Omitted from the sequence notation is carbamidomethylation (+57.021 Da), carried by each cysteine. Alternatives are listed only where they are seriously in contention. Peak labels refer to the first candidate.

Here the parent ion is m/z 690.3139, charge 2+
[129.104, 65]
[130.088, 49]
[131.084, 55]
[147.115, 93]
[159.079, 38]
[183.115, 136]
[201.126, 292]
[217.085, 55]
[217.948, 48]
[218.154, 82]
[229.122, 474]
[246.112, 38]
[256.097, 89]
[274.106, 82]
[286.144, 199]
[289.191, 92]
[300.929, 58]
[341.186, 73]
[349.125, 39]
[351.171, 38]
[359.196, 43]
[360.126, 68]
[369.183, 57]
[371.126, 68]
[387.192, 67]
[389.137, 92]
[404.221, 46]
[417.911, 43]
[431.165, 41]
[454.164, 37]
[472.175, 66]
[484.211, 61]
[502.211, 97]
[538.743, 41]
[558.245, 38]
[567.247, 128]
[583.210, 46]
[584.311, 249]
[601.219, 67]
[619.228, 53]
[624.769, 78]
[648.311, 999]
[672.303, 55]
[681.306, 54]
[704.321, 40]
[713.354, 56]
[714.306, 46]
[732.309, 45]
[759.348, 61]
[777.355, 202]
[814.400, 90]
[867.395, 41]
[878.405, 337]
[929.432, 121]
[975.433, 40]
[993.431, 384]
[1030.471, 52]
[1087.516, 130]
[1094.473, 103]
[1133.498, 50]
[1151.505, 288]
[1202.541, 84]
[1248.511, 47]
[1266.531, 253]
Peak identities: y(1) +K 147.115; y(2) +A 218.154; y(3) +A 289.191; y(4) +D 404.221; y(6) +PM(+15.99) 648.311; y(7) +E 777.355; y(8) +T 878.405; y(9) +D 993.431; y(10) +T 1094.473; y(11) +G 1151.505; y(12) +D 1266.531; b(2) +ID 229.122; b(3) +G 286.144; b(4) +T 387.192; b(7) +DTE 732.309; y(1)-H2O 129.104; y(1)-NH3 130.088; y(6)-CH4SO 584.311; y(7)-CH4SO 713.354; y(7)-H2O 759.348; y(8)-CH4SO 814.400; y(9)-CH4SO 929.432; y(10)-H2O(2+) 538.743; y(11)-H2O 1133.498; y(11)-H2O(2+) 567.247; y(12)-CH4SO 1202.541; y(12)-H2O 1248.511; y(12)-H2O(2+) 624.769; b(4)-H2O 369.183; b(5)-H2O 484.211; b(7)-H2O 714.306; a(2) 201.126; a(4) 359.196; a(7) 704.321; parent-H2O(2+) 681.306; internal GT-CO 131.084; internal GT 159.079; internal TD 217.085; internal DGT-H2O 256.097; internal DGT 274.106; internal PM(+15.99)D 360.126; internal DGTD 389.137; internal PM(+15.99)DA 431.165
Best candidate: IDGTDTEPM(+15.99)DAAK
Confidence: 99%
Other possibilities: none
Molecular formula: C55H90N14O25S
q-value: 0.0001
Neutral mass: 1378.613 Da
Order taken from the database: P8-M9

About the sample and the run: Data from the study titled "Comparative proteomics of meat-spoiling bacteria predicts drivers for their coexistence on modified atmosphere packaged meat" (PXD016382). Recorded for this sample: material: bacterial cells; medium: meat simulation medium; time: exponential growth phase. The digesting enzyme was trypsin. Fragmentation by HCD; spectra measured on Q Exactive HF-X.